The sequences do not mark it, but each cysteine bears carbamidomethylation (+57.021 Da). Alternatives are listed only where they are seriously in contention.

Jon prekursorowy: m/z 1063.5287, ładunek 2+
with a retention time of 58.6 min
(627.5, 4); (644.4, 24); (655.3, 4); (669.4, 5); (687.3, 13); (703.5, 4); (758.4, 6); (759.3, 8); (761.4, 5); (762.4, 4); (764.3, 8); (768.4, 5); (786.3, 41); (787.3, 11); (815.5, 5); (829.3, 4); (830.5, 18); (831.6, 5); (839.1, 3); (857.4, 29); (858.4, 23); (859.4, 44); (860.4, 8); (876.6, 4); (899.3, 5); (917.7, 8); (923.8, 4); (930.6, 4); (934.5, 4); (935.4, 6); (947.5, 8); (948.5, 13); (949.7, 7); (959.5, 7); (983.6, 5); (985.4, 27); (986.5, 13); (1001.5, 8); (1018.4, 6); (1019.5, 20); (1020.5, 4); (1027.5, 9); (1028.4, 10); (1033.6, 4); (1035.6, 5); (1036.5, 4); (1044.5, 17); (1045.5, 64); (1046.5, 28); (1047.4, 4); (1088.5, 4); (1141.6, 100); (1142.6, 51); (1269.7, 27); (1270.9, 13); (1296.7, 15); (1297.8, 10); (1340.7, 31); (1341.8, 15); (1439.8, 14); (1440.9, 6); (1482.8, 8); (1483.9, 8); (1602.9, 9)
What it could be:
  AHADEYVAKPVDADQLVER, probability 0.99
Theoretical neutral mass: 2125.0440 Da | Bonds covered: 10 of 18 | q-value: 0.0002 | Protein match: Response regulator FrzS (frzS, Q1D4U9) | Position in protein: 97-115 | Observed mass: 2125.043 Da
Peak labels: y5 644.4 | b6 687.3 | a7 758.4 | y6 759.3 | b7-H2O 768.4 | b7 786.3 | b7 M+1 787.3 | a8 829.3 | y7 830.5 | y7 M+1 831.6 | b8 857.4 | y17 2+ 959.5 | b9 985.4 | b9 M+1 986.5 | y9-NH3 1027.5 | y9 1044.5 | y10 1141.6 | y10 M+1 1142.6 | y11 1269.7 | y11 M+1 1270.9 | b12 1296.7 | b12 M+1 1297.8 | y12 1340.7 | y12 M+1 1341.8 | y13 1439.8 | y13 M+1 1440.9 | b14 1482.8 | b14 M+1 1483.9 | y14 1602.9

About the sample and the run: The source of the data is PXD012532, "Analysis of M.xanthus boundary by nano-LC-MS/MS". The sample was obtained from Myxococcus xanthus DK 1622. enzyme=trypsin. Tandem mass spectra were obtained on LTQ Orbitrap Velos by means of CID fragmentation. Fragment tolerance: 0.5 m/z.